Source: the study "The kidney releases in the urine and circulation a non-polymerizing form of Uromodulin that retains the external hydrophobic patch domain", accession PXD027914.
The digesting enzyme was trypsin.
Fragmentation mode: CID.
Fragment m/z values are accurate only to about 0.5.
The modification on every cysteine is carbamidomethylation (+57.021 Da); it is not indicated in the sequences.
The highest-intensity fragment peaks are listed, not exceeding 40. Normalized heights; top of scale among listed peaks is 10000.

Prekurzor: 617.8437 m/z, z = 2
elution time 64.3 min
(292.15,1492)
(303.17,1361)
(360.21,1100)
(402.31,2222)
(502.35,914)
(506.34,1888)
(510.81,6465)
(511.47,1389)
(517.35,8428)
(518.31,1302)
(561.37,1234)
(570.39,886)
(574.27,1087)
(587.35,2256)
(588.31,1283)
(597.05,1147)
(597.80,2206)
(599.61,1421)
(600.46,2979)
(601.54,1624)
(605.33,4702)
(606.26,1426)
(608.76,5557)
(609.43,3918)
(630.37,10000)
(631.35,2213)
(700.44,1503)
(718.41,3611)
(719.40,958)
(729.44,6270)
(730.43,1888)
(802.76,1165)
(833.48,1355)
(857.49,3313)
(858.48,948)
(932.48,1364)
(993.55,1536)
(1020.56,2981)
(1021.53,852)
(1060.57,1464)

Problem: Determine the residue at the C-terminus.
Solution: Arginine, R.

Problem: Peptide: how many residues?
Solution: Residues: 10.

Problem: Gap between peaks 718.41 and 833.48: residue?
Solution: The spacing comes out at 115.07. That corresponds to aspartate (D), residue mass 115.03.

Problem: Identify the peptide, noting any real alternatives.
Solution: LTYQVLDVQR (high, 99%)

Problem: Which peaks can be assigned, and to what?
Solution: y2+ 303.17 | b3-H2O+ 360.21 | y3+ 402.31 | b4+ 506.34 | y8++ 510.81 | y4+ 517.35 | y4+ 13C 518.31 | y9++ 561.37 | b5-H2O+ 587.35 | b5+ 605.33 | b5+ 13C 606.26 | parent-H2O++ 608.76 | y5+ 630.37 | y5+ 13C 631.35 | b6-H2O+ 700.44 | b6+ 718.41 | b6+ 13C 719.40 | y6+ 729.44 | y6+ 13C 730.43 | b7+ 833.48 | y7+ 857.49 | y7+ 13C 858.48 | b8+ 932.48 | y8+ 1020.56 | y8+ 13C 1021.53 | b9+ 1060.57

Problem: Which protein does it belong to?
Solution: Beta-1,4-galactosyltransferase 1 (B4GALT1, P15291), residues 374 to 383.

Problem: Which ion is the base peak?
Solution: m/z: 630.37 | Ion: y5+ | Description: the last 5 residues (LDVQR), charge 1+

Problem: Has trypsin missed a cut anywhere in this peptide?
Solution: None were missed.